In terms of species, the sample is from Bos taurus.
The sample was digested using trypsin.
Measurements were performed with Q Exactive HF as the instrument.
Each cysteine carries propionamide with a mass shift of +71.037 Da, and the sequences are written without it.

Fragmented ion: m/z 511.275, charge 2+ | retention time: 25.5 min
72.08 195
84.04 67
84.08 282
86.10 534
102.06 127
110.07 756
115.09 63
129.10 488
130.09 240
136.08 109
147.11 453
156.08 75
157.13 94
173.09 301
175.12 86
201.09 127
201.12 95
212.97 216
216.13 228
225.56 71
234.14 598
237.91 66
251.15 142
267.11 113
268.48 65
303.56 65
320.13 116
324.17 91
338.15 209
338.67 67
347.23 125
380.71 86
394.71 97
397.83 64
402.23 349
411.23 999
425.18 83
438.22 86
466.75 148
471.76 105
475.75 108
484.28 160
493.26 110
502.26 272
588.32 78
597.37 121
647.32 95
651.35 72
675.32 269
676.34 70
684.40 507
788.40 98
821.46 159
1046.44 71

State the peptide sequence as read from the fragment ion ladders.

At charge 2+, a precursor m/z of 511.275 gives a neutral mass of 1020.535 Da.

The y series is read from the C-terminus and starts from water plus a proton (19.018):
y1 147.11: +128.09 = K
y2 234.14: +87.03 = S
y3 347.23: +113.09 = L/I
y4 484.28: +137.05 = H
y5 597.37: +113.09 = L/I
y6 684.40: +87.03 = S
y7 821.46: +137.06 = H
Difference between MH+ and the last y ion: 200.08 = a gap, perhaps A + E

From a start of one proton (1.007), the b ions read from the N-terminal end:
b2 201.09: +200.08 = a gap, perhaps A + E
b3 338.15: +137.06 = H
b4 425.18: +87.03 = S
b6 675.32: +250.14 = a gap, perhaps H + L/I
b7 788.40: +113.08 = L/I
The gap from the last b ion to the whole peptide (MH+, less water) is 215.13, which corresponds to a gap, perhaps K + S

Partial sequence: <gap 200.08>HSLHLSK. L = Leu or Ile.

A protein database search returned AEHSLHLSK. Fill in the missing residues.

AE accounts for the 200.08 gap (calc. 200.080).
Calculated mass 1020.535 Da; observed 1020.535 Da.

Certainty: confident, 99%
Peak annotations: 147.11 = y1 +K | 234.14 = y2 +S | 347.23 = y3 +L | 484.28 = y4 +H | 597.37 = y5 +L | 684.40 = y6 +S | 821.46 = y7 +H | 411.23 = y7^2 | 475.75 = y8^2 +E | 201.09 = b2 +AE | 338.15 = b3 +H | 425.18 = b4 +S | 675.32 = b6 +LH | 788.40 = b7 +L | 394.71 = b7^2 | 438.22 = b8^2 +S | 129.10 = y1-18 | 130.09 = y1-17 | 216.13 = y2-18 | 402.23 = y7-18^2 | 466.75 = y8-18^2 | 320.13 = b3-18 | 173.09 = a2 | 647.32 = a6 | 502.26 = parent-18^2 | 201.12 = internal SL | 251.15 = internal LH | 267.11 = internal EH | 84.04 = imm(E-18) | 84.08 = imm(K-17) | 86.10 = imm(L/I) | 102.06 = imm(E) | 110.07 = imm(H)